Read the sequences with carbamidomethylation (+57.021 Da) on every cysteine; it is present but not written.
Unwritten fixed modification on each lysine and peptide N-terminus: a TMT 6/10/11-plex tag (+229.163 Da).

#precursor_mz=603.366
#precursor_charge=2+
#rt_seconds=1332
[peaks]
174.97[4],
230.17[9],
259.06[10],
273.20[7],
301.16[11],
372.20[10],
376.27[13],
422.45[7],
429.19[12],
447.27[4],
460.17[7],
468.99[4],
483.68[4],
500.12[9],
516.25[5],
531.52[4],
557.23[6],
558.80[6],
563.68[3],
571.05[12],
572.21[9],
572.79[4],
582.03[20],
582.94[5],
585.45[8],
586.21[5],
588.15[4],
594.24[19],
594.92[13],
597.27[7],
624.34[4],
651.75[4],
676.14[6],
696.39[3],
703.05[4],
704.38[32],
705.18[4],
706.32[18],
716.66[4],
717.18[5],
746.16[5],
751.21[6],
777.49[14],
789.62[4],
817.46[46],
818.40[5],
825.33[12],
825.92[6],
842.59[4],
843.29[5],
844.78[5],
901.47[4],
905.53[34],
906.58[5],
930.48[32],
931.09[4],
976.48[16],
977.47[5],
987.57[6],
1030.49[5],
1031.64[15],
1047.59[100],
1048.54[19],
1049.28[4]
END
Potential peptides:
* AQAGFILTR (0.99)
Explained intensity: 41% | Source protein: DNA polymerase II (polB, P21189) | Protein's organism: Escherichia coli | Order not fixed by the main ion series: none
Peaks accounted for: y1 = 174.97, y2-NH3 = 259.06, a1 = 273.20, b1 = 301.16, y3-NH3 = 372.20, b2 = 429.19, b4 = 557.23, precursor-H2O^2 = 594.24, b5 = 704.38, b5+i = 705.18, y6 = 706.32, y7 = 777.49, b6 = 817.46, b6+i = 818.40, y8 = 905.53, y8+i = 906.58, b7 = 930.48, b8 = 1031.64

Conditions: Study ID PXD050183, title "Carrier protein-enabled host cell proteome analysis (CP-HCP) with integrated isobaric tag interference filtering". The sample analysed here came from Escherichia coli. Sample conditions: strain: DH5-alpha; material: cell lysate digest; medium: LB broth. Enzyme used for proteolysis: trypsin. Spectra were recorded on Orbitrap Fusion using CID fragmentation. Fragment m/z values are accurate only to about 0.5.